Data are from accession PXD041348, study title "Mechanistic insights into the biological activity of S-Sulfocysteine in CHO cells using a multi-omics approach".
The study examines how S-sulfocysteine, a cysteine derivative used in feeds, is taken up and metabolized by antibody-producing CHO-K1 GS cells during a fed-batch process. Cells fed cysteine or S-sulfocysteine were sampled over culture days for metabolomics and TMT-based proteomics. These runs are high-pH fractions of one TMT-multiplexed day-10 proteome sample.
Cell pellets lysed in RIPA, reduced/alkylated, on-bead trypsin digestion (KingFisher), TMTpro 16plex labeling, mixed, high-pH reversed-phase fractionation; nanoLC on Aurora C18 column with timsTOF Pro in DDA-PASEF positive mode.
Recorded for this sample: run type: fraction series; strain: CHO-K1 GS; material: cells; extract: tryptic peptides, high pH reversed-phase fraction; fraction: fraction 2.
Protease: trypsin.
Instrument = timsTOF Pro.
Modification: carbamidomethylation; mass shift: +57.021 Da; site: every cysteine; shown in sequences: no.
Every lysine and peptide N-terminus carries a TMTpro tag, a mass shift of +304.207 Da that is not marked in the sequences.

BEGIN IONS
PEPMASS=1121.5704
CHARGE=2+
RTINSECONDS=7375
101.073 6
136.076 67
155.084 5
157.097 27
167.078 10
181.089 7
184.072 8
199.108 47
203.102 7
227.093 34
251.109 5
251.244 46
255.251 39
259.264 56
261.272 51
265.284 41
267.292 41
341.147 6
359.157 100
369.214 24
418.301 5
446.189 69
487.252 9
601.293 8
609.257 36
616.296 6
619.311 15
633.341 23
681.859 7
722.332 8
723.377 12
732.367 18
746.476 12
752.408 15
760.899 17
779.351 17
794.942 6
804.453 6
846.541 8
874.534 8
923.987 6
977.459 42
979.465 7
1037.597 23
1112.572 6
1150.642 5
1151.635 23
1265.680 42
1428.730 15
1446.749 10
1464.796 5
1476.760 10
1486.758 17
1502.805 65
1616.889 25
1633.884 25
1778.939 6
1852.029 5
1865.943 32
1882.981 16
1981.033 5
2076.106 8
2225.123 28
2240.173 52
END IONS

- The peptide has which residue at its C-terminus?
  N (asparagine).

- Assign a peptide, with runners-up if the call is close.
  IITNQYNNPTGLYSPEN (very high, 99%)

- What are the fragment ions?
  m/z 136.08: Y immonium
m/z 199.11: int PT
m/z 341.15: y(3)-H2O
m/z 359.16: y(3)
m/z 369.21: int PTGL
m/z 418.30: b(1)
m/z 446.19: y(4)
m/z 609.26: y(5)
m/z 619.31: int PTGLYS
m/z 722.33: y(6)
m/z 746.48: b(4)
m/z 779.35: y(7)
m/z 846.54: a(5)
m/z 874.53: b(5)
m/z 977.46: y(9)
m/z 1037.60: b(6)
m/z 1112.57: parent-H2O++
m/z 1151.64: b(7)
m/z 1265.68: b(8)
m/z 1446.75: b(10)-NH3
m/z 1502.81: b(11)-H2O
m/z 1616.89: b(12)-NH3
m/z 1633.88: b(12)
m/z 1778.94: b(13)-H2O
m/z 1981.03: b(15)

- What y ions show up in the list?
  y3, y4, y5, y6, y7 and y9.

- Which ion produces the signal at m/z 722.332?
  At m/z 722.332 the ion is y(6), which denotes the last 6 residues (LYSPEN), charge 1+.

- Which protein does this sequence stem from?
  PDZ and LIM domain 1 (elfin) (Pdlim1, G3HXY1), residues 139 to 155 (shared; other genes: 1).